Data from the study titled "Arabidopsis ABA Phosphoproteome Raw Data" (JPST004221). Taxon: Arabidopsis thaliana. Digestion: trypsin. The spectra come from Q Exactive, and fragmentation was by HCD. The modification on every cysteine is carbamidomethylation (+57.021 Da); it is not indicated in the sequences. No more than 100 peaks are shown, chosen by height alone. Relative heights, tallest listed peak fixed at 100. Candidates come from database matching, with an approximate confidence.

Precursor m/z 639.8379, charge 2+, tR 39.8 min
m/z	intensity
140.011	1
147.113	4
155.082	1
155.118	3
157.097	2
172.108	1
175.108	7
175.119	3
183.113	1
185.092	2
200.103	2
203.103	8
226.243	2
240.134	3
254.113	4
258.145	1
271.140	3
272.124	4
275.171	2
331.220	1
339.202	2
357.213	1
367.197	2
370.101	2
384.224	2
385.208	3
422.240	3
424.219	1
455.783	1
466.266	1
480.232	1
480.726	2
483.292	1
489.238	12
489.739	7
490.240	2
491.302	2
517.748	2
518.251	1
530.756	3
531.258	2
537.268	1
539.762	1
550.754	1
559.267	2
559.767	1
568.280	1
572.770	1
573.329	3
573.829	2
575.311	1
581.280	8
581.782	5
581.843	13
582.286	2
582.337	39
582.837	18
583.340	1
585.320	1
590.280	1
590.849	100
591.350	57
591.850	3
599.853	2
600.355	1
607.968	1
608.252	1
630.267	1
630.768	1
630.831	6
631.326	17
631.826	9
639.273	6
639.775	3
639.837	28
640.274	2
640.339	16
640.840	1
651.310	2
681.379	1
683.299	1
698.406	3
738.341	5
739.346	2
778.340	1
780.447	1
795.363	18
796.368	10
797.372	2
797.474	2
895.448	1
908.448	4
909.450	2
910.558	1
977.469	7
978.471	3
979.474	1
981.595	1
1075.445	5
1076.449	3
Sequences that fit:
1. QAALVLNAS[Phospho]RR (confidence 99%)
Modifications: phosphorylation on S9
Matched intensity: 50%
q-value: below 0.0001
Precursor neutral mass: 1277.661 Da
Peak annotations:
precursor-H3PO4 2+ 590.85
precursor-H3PO4 2+ isotope 591.35
precursor 2+ 639.84
precursor-NH3 2+ 631.33
precursor 2+ isotope 640.34
precursor-NH3 2+ isotope 631.83
precursor-H2O 2+ 630.83
b3-NH3 254.11
b3 271.14
y1 175.12
y6-H3PO4 698.41
precursor-H3PO4 2+ 2nd isotope 591.85
b2 200.10
b4-NH3 367.20
y9-H3PO4 2+ 491.30
y7-H3PO4 797.47
b4 384.22
y2 331.22
y9-H3PO4 981.60
a2 172.11
y7 895.45
y5-H3PO4 585.32
b5 483.29
y8-H3PO4 910.56
y5 683.30
y8-H3PO4 2+ 455.78
b5-NH3 466.27
precursor 2+ 2nd isotope 640.84